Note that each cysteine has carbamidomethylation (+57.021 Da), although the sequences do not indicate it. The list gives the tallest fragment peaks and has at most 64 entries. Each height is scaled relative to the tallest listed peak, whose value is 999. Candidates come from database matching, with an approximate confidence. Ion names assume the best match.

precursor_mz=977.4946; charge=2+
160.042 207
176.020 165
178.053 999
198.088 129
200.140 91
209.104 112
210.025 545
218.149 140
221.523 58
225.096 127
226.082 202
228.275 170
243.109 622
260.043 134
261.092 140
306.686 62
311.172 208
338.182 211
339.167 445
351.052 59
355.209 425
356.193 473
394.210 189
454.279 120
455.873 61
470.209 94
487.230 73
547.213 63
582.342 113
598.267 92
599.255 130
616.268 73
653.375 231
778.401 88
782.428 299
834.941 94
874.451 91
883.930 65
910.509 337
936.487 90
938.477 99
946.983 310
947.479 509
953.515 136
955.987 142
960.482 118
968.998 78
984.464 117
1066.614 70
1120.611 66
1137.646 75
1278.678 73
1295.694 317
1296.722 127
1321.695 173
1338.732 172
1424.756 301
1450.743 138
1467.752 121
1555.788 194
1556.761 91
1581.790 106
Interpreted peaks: 200.140 y2-H2O, 209.104 int(HA), 218.149 y2, 225.096 b2-H2O, 226.082 b2-NH3, 243.109 b2, 261.092 int(ME), 338.182 b3-H2O, 339.167 b3-NH3, 355.209 y3, 356.193 b3, 454.279 y4, 470.209 b4-NH3, 487.230 b4, 582.342 y5, 598.267 b5-H2O, 599.255 b5-NH3, 616.268 b5, 653.375 y6, 782.428 y7, 936.487 y8-NH3, 953.515 y8, 968.998 parent-NH3(2+), 984.464 b9-NH3, 1066.614 y9, 1321.695 y12-NH3, 1338.732 y12, 1450.743 y13-NH3, 1467.752 y13, 1581.790 b14-H2O
Candidate peptides: {"QNLMEGTNIK[+43.0058]EAQVHAK": 0.85}
Calculated monoisotopic mass: 1952.9738 Da | Precursor error: +0.4 ppm

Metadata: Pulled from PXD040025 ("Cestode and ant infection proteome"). The biological material was derived from Temnothorax nylanderi. Protease used: trypsin. The peptide ions were fragmented by HCD; the mass spectrometer was Q Exactive HF.